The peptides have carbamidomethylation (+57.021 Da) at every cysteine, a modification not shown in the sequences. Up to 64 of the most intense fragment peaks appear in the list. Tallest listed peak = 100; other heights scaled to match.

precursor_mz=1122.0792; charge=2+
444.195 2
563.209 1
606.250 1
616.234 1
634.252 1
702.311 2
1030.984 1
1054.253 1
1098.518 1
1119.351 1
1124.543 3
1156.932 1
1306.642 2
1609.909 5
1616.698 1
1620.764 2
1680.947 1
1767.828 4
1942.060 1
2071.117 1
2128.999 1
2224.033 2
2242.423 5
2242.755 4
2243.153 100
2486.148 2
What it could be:
1. GDEGGFAPNILENKEGLELLK (0.60)
Neutral mass: 2242.144 Da
Matched peaks: 1609.909 [y(14)]; 1680.947 [y(15)]; 1942.060 [y(18)]; 2071.117 [y(19)]; 563.209 [b(6)]; 634.252 [b(7)]; 616.234 [b(7)-H2O]; 606.250 [a(7)]; 2243.153 [precursor]

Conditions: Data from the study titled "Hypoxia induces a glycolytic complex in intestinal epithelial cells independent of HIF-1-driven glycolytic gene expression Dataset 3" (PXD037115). The sample under study is from Homo sapiens. Recorded for this sample: strain: Caco-2; material: cells. Proteins were proteolysed with trypsin. Instrument used: Q Exactive. Multiply charged fragments may be listed at their singly charged m/z, since the data were charge-deconvoluted.